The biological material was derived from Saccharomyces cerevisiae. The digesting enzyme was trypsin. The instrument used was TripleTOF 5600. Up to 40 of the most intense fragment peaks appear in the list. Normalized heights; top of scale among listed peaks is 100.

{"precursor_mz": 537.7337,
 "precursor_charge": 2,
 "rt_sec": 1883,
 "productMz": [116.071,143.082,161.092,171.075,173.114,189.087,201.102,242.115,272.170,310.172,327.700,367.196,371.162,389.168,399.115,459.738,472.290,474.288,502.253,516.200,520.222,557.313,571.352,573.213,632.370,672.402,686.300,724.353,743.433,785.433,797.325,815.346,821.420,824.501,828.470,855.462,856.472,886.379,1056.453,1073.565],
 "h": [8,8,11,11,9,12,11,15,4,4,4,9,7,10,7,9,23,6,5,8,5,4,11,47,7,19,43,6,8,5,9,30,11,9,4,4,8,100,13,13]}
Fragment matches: 310.172 = y(2); 367.196 = y(3); 516.200 = y(4); 573.213 = y(5); 686.300 = y(6); 815.346 = y(7); 886.379 = y(8); 189.087 = b(2); 389.168 = b(4); 502.253 = b(5); 797.325 = y(7)-H2O; 171.075 = b(2)-H2O; 242.115 = b(3)-H2O; 371.162 = b(4)-H2O; 161.092 = a(2)
Sequence: STAEIGC(+45.99)GYK
How sure: 99%
Close rivals: none
PTMs: methylthio (MMTS) blocking on C7
Calculated mass: 1073.4522 Da
Protein match: Cell wall protein PRY3 (PRY3, P47033)
Position in protein: 121-130
Order taken from the database: S1-T2, Y9-K10